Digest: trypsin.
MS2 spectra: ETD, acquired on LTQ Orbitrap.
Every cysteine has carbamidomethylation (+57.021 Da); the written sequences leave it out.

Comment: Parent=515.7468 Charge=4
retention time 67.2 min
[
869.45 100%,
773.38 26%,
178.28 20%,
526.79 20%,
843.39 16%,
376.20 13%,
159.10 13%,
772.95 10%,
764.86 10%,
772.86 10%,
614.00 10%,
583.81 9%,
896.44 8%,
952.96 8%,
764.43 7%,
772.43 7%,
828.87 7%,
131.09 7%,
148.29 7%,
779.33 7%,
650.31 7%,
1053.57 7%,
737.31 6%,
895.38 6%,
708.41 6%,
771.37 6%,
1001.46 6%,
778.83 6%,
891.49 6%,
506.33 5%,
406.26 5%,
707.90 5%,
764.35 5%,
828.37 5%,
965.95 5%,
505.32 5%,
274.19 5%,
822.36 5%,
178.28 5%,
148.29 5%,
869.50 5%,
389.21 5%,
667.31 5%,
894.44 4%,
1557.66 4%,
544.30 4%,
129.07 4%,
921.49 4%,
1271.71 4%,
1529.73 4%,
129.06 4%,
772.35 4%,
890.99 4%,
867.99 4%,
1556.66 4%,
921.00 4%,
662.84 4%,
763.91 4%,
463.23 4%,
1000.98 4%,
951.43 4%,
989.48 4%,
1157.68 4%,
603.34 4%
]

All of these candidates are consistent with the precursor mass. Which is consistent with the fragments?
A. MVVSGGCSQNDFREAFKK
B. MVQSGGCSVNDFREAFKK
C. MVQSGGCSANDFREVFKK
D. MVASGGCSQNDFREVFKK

The answer is C.

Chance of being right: 99%
Fragment assignments: {"131.09": "z1 +K", "406.26": "z3 +FK", "505.32": "z4 +V", "526.79": "z8(2+)", "583.81": "z9(2+) +N", "662.84": "z11(2+) +SA", "771.37": "z13(2+) +GC", "843.39": "z15(2+) +SG", "376.20": "c3 +MVQ", "463.23": "c4 +S", "737.31": "c7 +GGC", "895.38": "c9 +SA", "1556.66": "c14", "778.83": "c14(2+)", "828.37": "c15(2+) +V", "965.95": "c17(2+) +FK", "506.33": "z4+H", "1053.57": "z8+H", "779.33": "c14(2+)+i", "828.87": "c15(2+)+i", "1557.66": "c14+i"}